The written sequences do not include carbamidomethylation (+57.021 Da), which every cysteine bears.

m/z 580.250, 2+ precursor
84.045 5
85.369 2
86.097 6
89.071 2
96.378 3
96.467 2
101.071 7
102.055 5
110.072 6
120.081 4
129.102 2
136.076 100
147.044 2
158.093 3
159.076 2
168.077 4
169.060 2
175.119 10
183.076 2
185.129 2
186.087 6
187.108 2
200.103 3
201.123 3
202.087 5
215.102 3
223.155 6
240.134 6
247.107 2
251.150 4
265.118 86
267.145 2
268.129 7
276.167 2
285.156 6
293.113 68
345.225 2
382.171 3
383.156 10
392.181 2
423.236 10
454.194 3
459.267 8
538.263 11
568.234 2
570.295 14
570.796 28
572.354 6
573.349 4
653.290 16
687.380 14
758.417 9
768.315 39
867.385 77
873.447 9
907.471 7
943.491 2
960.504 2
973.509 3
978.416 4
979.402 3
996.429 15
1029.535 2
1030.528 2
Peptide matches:
* YEVDDDFTR: 99%
Mods: none
Theoretical neutral mass: 1158.4829 Da
Bond coverage: 8 of 8
Taxon: Pristionchus pacificus
Stretches of unproven order: none
Annotated peaks:
136.076  immonium Y
265.118  a2
867.385  y7
293.113  b2
768.315  y6
653.290  y5
996.429  y8
538.263  y4
175.119  y1
423.236  y3
102.055  immonium E
84.045  immonium E-H2O
978.416  y8-H2O
120.081  immonium F
215.102  int. VD
158.093  y1-NH3
979.402  y8-NH3
276.167  y2
187.108  int. VD-CO
392.181  b3
Another precursor seems to contribute: QGVDADINGLR, charge 2, m/z 579.30; its peaks: b2 186.087, b3 285.156, y3 345.225, y4 459.267, y5 572.354, y6 687.380, y7 758.417, y8 873.447, y10 1029.535

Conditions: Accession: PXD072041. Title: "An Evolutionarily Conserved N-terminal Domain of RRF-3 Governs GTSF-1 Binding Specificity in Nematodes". The study's record names Caenorhabditis briggsae and Pristionchus pacificus. The sample: material: whole animals (gravid adults); genotype: wild type; treatment: IgG control (rabbit IgG); time: adult; extract: immunoprecipitation. The enzyme used for digestion was trypsin. Fragmentation: HCD; instrument: Q Exactive Plus.